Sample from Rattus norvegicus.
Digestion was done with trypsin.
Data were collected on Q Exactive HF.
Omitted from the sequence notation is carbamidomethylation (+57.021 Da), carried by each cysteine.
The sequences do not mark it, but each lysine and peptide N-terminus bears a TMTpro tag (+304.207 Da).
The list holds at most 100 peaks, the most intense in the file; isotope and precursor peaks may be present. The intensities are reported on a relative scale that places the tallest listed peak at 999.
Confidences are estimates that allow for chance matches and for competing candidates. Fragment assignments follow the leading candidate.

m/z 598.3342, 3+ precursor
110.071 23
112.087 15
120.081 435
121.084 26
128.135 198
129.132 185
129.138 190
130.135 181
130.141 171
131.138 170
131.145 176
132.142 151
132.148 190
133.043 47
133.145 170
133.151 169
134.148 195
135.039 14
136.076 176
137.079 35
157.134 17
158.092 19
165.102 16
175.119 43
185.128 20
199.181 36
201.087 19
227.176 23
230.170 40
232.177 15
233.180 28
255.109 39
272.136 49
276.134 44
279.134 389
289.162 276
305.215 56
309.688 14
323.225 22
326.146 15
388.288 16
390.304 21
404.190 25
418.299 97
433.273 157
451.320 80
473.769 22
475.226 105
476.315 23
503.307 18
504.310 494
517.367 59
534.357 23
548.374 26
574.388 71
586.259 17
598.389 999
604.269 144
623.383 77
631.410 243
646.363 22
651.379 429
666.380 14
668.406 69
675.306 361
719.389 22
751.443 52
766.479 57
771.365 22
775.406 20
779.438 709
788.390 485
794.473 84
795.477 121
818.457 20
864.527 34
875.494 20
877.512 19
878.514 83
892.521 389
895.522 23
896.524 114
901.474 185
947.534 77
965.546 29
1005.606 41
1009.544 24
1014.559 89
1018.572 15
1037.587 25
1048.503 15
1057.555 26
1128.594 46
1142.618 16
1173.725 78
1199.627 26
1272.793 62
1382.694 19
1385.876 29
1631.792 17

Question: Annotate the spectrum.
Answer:
| m/z | ion |
|---|---|
| 175.119 | y1 |
| 289.162 | y2 |
| 404.190 | y3 |
| 475.226 | y4 |
| 604.269 | y5 |
| 675.306 | y6 |
| 788.390 | y7 |
| 901.474 | y8 |
| 1014.559 | y9 |
| 1142.618 | y10 |
| 433.273 | b1 |
| 504.310 | b2 |
| 651.379 | b3 |
| 779.438 | b4 |
| 892.521 | b5 |
| 1005.606 | b6 |
| 158.092 | y1-NH3 |
| 272.136 | y2-NH3 |
| 586.259 | y5-H2O |
| 771.365 | y7-NH3 |
| 875.494 | b5-NH3 |
| 476.315 | a2 |
| 623.383 | a3 |
| 751.443 | a4 |
| 864.527 | a5 |
| 157.134 | int(LA-CO) |
| 185.128 | int(LA) |
| 199.181 | int(LI-CO) |
| 201.087 | int(AE) |
| 227.176 | int(LI) |
| 276.134 | int(FQ) |
| 112.087 | R-NH3 immonium |
| 120.081 | F immonium |
| 305.215 | whole tag |
| 128.135 | tag reporter |
| 129.132 | tag reporter |
| 129.138 | tag reporter |
| 130.135 | tag reporter |
| 130.141 | tag reporter |
| 131.138 | tag reporter |
| 131.145 | tag reporter |
| 132.142 | tag reporter |
| 132.148 | tag reporter |
| 133.145 | tag reporter |
| 133.151 | tag reporter |
| 134.148 | tag reporter |
| 121.084 | F immonium M+1 |

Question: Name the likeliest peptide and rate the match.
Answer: QAFQLILAEADNR (confidence 99%)

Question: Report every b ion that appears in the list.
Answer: b1, b2, b3, b4, b5 and b6.